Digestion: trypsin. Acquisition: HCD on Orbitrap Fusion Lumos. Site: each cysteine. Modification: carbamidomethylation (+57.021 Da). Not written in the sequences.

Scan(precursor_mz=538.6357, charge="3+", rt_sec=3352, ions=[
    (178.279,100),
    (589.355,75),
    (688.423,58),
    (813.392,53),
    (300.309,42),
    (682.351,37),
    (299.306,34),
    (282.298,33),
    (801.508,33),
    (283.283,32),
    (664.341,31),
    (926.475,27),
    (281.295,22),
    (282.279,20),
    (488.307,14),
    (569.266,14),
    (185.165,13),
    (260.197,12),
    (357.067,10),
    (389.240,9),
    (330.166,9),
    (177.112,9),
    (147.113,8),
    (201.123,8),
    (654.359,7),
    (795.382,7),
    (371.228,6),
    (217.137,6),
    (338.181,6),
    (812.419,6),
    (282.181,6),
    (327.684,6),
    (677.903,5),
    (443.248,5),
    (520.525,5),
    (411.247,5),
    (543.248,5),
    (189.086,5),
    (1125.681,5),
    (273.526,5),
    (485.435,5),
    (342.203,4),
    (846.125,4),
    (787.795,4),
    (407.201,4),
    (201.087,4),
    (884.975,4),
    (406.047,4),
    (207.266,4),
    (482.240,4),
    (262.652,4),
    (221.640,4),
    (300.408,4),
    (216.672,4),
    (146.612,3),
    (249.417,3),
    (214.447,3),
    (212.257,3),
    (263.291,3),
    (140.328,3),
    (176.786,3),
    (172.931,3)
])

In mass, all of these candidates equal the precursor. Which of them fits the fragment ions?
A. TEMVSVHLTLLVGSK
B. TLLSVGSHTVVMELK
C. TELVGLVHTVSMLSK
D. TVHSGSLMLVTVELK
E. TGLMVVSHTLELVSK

Option D.

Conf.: 99%
Assigned peaks: y1+ (147.11), b2+ (201.12), y2+ (260.20), internal TVE (330.17), b3+ (338.18), internal VEL (342.20), y3-H2O+ (371.23), y3+ (389.24), b8++ (407.20), internal TVEL (443.25), b5+ (482.24), y4+ (488.31), b6+ (569.27), y5+ (589.36), a7+ (654.36), b7-H2O+ (664.34), b7+ (682.35), y6+ (688.42), b8-H2O+ (795.38), y7+ (801.51), b8+ (813.39), b9+ (926.48)